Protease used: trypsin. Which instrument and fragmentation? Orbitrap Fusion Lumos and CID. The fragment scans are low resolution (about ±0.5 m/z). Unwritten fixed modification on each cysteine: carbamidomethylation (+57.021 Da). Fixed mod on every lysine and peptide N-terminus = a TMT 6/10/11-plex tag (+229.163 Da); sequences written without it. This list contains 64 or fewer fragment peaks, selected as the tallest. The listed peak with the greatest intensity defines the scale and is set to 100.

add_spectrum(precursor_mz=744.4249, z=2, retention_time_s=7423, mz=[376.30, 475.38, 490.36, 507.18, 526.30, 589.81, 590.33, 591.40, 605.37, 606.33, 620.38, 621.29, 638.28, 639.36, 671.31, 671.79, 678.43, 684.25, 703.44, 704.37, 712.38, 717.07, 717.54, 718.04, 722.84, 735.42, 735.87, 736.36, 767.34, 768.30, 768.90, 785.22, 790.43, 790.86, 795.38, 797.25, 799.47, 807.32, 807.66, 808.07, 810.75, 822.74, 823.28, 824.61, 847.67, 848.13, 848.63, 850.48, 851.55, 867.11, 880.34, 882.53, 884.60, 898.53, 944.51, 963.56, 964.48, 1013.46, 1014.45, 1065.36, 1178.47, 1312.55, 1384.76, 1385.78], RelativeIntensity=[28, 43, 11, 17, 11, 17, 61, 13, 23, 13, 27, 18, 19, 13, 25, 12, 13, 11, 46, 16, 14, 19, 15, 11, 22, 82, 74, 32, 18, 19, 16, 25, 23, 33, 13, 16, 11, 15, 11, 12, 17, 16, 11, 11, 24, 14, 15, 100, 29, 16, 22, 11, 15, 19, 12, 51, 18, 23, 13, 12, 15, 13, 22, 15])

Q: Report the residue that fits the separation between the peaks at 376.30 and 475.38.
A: The spacing of 99.08 matches valine (V), whose residue mass is 99.07.

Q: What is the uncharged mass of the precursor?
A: 1486.835 Da, where the mass equals 2 times (m/z − 1.00728).

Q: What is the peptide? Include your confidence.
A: FPHSSPMVK
Certainty: almost certain

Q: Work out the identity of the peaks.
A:
| m/z | ion |
|---|---|
| 735.42 | prec-H2O++ |
| 703.44 | y4 |
| 475.38 | y2 |
| 376.30 | y1 |
| 1013.46 | b7 |
| 790.43 | y5 |
| 767.34 | b5-H2O |
| 704.37 | y4 M+1 |
| 1014.45 | b7 M+1 |
| 882.53 | b6 |

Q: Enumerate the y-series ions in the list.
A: y1, y2, y4 and y5.

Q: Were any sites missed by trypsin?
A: There are none.

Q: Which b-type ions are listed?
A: b6 and b7.